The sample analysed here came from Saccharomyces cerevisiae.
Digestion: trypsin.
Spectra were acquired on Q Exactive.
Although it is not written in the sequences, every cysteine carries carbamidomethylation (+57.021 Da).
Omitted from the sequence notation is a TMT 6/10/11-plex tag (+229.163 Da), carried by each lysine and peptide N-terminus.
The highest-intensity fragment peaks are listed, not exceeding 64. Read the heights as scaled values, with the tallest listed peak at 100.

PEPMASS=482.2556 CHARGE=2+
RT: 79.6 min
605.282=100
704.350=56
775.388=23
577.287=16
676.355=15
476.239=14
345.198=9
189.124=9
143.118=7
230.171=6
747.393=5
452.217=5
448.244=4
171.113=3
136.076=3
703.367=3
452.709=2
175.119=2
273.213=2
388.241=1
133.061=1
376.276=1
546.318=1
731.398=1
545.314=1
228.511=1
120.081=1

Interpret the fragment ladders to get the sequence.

Charge 2+ and m/z 482.2556 put the neutral mass of the precursor at 962.497 Da.

b series | from N-terminus | start H+ (1.007):
b1 345.198: +344.191 = D with the terminal +229.16
b2 476.239: +131.041 = M
b3 605.282: +129.043 = E
b4 704.350: +99.068 = V
b5 775.388: +71.038 = A
The whole peptide (MH+ - H2O) lies 170.11 above the last b ion, matching a gap (could be A + V, or G + L/I, in either order)

Sequence with mass gaps: DMEVA[170.11].

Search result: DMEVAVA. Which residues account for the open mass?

- VA: calculated 170.106, observed 170.11
The whole peptide comes to 962.495 Da, against 962.497 measured.

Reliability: high, 98%
Peak annotations:
y2-H2O 171.113
y2 189.124
whole tag 230.171
b1 345.198
a2 448.244
b2 476.239
a3 577.287
b3 605.282
a4 676.355
b4 704.350
a5 747.393
b5 775.388